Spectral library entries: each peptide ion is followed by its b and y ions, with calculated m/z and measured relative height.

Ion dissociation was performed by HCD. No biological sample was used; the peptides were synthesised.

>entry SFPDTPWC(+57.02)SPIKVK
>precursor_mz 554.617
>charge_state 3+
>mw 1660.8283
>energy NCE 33
mz  Abund  ion
147.113  100  y1
235.108  51  b2
246.181  25  y2
292.710  12  y5(2+)
336.226  7  y6(2+)
374.276  23  y3
416.241  8  y7(2+)
509.281  7  y8(2+)
557.807  83  y9(2+)
584.413  54  y5
608.331  65  y10(2+)
671.445  41  y6
714.371  85  y12(2+)
787.905  65  y13(2+)
831.476  53  y7
1017.555  26  y8
1114.608  55  y9

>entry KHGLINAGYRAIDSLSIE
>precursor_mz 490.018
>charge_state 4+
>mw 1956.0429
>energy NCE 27
mz  Abund  ion
148.060  100  y1
261.145  16  y2
266.161  4  b2
275.179  2  b5(2+)
332.200  1  b6(2+)
367.719  4  b7(2+)
396.230  2  b8(2+)
436.267  1  b4
470.593  2  b13(3+)
499.604  20  b14(3+)
548.293  1  y5
549.351  2  b5
566.309  14  b16(3+)
591.331  1  b11(2+)
610.323  1  y17(3+)
647.873  6  b12(2+)
663.394  1  b6
705.386  18  b13(2+)
748.902  69  b14(2+)
776.404  6  y7
791.452  7  b8
805.444  46  b15(2+)
847.441  2  y8
848.960  49  b16(2+)

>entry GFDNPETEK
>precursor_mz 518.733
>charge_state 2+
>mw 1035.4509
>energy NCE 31
mz  Abund  ion
147.113  9  y1
205.097  33  b2
276.155  6  y2
302.153  6  y5(2+)
320.124  15  b3
377.203  24  y3
434.167  4  b4
490.222  1  y8(2+)
506.246  6  y4
603.298  99  y5
717.341  36  y6
832.368  100  y7

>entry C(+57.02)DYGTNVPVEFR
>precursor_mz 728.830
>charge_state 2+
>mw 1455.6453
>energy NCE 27
mz  Abund  ion
175.119  9  y1
276.065  30  b2
322.187  10  y2
439.128  16  b3
451.230  4  y3
496.150  3  b4
550.298  2  y4
591.301  2  y10(2+)
597.197  4  b5
647.351  100  y5
711.240  2  b6
746.420  13  y6
810.309  13  b7
860.462  19  y7
961.510  12  y8
1018.532  35  y9
1181.595  18  y10
1296.622  2  y11

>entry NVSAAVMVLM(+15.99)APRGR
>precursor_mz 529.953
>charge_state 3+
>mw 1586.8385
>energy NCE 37
mz  Abund  ion
175.119  60  y1
214.119  79  b2
232.140  6  y2
301.151  6  b3
458.263  18  y8(2+)
485.294  18  y4
523.784  39  y9(2+)
556.331  24  y5
573.318  39  y10(2+)
608.836  29  y11(2+)
644.355  18  y12(2+)
687.871  100  y13(2+)
737.405  8  y14(2+)
816.451  9  y7

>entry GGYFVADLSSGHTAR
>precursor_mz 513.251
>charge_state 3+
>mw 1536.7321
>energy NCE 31
mz  Abund  ion
115.050  3  b2
175.119  8  y1
242.635  3  y4(2+)
246.156  5  y2
271.146  3  y5(2+)
278.114  53  b3
314.662  7  y6(2+)
347.204  11  y3
358.178  23  y7(2+)
414.720  35  y8(2+)
425.182  13  b4
472.233  35  y9(2+)
484.263  9  y4
507.752  100  y10(2+)
524.250  3  b5
541.284  19  y5
557.286  55  y11(2+)
595.287  1  b6
628.316  29  y6
630.820  21  y12(2+)
712.352  1  y13(2+)
715.348  53  y7
828.432  13  y8
943.459  16  y9
1014.496  22  y10
1113.565  1  y11

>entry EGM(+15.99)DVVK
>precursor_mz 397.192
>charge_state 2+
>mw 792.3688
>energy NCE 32
mz  Abund  ion
147.113  100  y1
187.071  1  b2
246.181  82  y2
304.160  3  y5(2+)
332.670  1  y6(2+)
345.250  13  y3
460.277  39  y4
607.312  5  y5
664.333  7  y6

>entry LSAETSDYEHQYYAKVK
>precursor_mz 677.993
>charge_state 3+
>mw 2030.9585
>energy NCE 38
mz  Abund  ion
147.113  92  y1
201.123  100  b2
246.181  99  y2
272.160  14  b3
374.276  34  y3
445.313  43  y4
518.782  29  y8(2+)
608.377  28  y5
664.835  14  y10(2+)
765.865  17  y12(2+)
771.440  45  y6
816.389  33  y13(2+)
880.910  11  y14(2+)
899.499  32  y7
916.429  13  y15(2+)
959.945  16  y16(2+)
1036.557  47  y8
1165.600  19  y9
1530.722  10  y12

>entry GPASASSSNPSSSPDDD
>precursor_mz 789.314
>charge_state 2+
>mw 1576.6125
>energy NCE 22
mz  Abund  ion
134.045  1  y1
155.081  1  b2
226.119  3  b3
249.072  5  y2
313.151  5  b4
364.099  1  y3
384.188  4  b5
461.151  100  y4
471.220  4  b6
548.183  37  y5
558.252  3  b7
635.216  8  y6
645.284  4  b8
722.247  3  y7
759.327  25  b9
819.300  59  y8
856.380  3  b10
933.343  6  y9
943.412  9  b11
1020.375  4  y10
1030.444  19  b12
1107.407  4  y11
1117.476  37  b13
1194.439  4  y12
1265.476  2  y13
1329.555  3  b15
1352.508  1  y14